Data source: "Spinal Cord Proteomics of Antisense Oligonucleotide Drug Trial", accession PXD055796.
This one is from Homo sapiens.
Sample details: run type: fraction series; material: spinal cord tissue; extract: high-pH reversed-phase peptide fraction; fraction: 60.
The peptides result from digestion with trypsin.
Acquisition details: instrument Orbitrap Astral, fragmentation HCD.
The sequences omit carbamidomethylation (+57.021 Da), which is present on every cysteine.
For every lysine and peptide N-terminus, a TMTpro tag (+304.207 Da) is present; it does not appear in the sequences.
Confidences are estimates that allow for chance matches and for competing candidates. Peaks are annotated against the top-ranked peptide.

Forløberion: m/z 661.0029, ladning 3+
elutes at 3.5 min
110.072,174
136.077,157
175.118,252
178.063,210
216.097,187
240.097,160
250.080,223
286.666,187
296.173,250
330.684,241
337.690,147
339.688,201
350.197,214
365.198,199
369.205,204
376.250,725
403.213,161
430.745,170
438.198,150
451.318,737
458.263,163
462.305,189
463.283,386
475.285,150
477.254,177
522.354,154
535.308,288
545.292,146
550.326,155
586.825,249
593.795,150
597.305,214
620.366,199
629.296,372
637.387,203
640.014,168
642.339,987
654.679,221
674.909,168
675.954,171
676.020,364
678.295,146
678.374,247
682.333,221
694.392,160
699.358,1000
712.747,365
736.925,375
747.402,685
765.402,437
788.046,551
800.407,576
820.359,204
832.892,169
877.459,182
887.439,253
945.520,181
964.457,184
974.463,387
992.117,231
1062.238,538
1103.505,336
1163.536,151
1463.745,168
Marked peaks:
175.118: y1+
376.250: b1+
463.283: b2+
545.292: y4+
642.339: y5+
678.374: b4+
682.333: y6-NH3+
699.358: y6+
747.402: b5-H2O+
765.402: b5+
800.407: y7+
887.439: y8+
974.463: y9+
1103.505: y10+
Rank 1: ASQSSLESSTGPPCIR (0.99)
Mods: only the fixed ones | Elemental formula: C75[13C]7H138N22[15N]2O30S | Error: -1.9 ppm | Explained intensity: 37% | Bond coverage: 12 of 15 | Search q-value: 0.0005 | Taxon: Homo sapiens | Neutral mass: 1979.987 Da | Residues whose order the peaks leave open: Q3-S4, P13-I15